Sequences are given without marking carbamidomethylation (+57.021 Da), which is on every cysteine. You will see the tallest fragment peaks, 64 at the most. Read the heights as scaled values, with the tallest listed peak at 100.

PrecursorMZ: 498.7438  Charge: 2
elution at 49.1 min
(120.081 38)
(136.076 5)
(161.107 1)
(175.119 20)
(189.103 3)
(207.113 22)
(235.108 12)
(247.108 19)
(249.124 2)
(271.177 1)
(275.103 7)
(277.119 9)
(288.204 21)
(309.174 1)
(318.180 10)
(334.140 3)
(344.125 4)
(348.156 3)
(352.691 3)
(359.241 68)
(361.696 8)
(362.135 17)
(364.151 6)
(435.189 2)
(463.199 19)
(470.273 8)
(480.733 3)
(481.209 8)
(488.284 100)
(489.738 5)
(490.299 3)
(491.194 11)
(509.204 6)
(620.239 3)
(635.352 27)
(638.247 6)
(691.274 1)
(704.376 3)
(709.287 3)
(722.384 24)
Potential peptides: {"[Gln->pyro-Glu]-QYSFEALR": 0.99}
Formula: C46H65N11O14 | Theoretical neutral mass: 995.4712 Da | Mass error: +1.8 ppm | Matched intensity: 94% | Order not fixed by the main ion series: Q1-Y2
Fragment matches: 120.081 (imm F), 136.076 (imm Y), 175.119 (y1), 207.113 (int SF-CO), 235.108 (int SF), 247.108 (a2), 249.124 (int FE-CO), 271.177 (y2-NH3), 275.103 (b2), 277.119 (int FE), 288.204 (y2), 309.174 (y5-H2O^2), 318.180 (y5^2), 334.140 (a3), 344.125 (b3-H2O), 348.156 (int FEA), 352.691 (y6-H2O^2), 359.241 (y3), 361.696 (y6^2), 362.135 (b3), 364.151 (int SFE), 435.189 (int SFEA), 470.273 (y4-H2O), 481.209 (a4), 488.284 (y4), 489.738 (parent-H2O^2), 491.194 (b4-H2O), 509.204 (b4), 620.239 (b5-H2O), 635.352 (y5), 638.247 (b5), 691.274 (b6-H2O), 704.376 (y6-H2O), 709.287 (b6), 722.384 (y6)

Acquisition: In terms of species, the sample is from Homo sapiens. The digestion used trypsin. Fragment ions were generated by HCD.